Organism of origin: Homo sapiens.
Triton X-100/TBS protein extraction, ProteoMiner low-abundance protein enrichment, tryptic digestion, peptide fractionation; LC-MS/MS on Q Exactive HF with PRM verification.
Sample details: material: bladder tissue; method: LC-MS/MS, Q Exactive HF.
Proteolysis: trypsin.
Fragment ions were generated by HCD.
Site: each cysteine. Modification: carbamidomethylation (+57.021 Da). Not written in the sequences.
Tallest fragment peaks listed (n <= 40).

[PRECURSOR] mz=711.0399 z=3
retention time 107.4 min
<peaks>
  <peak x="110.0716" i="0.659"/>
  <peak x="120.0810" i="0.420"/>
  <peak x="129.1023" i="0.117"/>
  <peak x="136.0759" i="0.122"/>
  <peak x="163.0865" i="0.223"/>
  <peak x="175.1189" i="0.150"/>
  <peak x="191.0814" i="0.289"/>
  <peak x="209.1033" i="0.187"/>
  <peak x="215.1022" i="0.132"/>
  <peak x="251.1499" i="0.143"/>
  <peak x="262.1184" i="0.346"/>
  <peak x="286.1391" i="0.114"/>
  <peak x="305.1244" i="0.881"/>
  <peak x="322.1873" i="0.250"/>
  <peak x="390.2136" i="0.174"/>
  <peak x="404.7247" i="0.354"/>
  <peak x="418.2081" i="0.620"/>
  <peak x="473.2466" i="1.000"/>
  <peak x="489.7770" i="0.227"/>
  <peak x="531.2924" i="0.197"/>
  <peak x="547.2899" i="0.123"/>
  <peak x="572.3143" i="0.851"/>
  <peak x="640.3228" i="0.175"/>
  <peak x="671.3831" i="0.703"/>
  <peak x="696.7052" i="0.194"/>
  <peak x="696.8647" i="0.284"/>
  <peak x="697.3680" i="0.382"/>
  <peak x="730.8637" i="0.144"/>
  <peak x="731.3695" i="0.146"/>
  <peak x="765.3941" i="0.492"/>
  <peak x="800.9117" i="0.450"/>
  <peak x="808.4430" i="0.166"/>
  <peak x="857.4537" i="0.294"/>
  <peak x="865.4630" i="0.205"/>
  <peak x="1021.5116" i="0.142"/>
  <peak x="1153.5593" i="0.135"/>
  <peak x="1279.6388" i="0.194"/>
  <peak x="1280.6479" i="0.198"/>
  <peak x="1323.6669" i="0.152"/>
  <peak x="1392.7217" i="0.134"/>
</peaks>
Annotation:
473.2466  y4
305.1244  b2
572.3143  y5
671.3831  y6
110.0716  imm. H
418.2081  b3
765.3941  y14^2
800.9117  y15^2
120.0810  imm. F
697.3680  y13^2 M+1
404.7247  y7^2
857.4537  y16^2
191.0814  b1
696.8647  y13^2
322.1873  internal LAH
489.7770  y9^2
163.0865  a1
865.4630  y8
1280.6479  y12 M+1
531.2924  b4
1279.6388  y12
209.1033  internal AH
640.3228  y12^2
390.2136  a3
808.4430  y7
1323.6669  b12
175.1189  y1
731.3695  b13^2 M+1
730.8637  b13^2
251.1499  internal HL
1021.5116  b9-NH3
1153.5593  b10
1392.7217  y13
547.2899  y10^2
286.1391  internal DLG
Hits: {"[Carbamyl]-FNLLAHLADDLGHVVPNSR": 0.99}
Modifications: carbamylation on the N-terminus
Calculated mass: 2130.0970 Da
Precursor mass error: +0.4 ppm
Cleavages seen: 15 of 18
Measured neutral mass: 2130.098 Da
Stretches of unproven order: A8-D9, P16-S18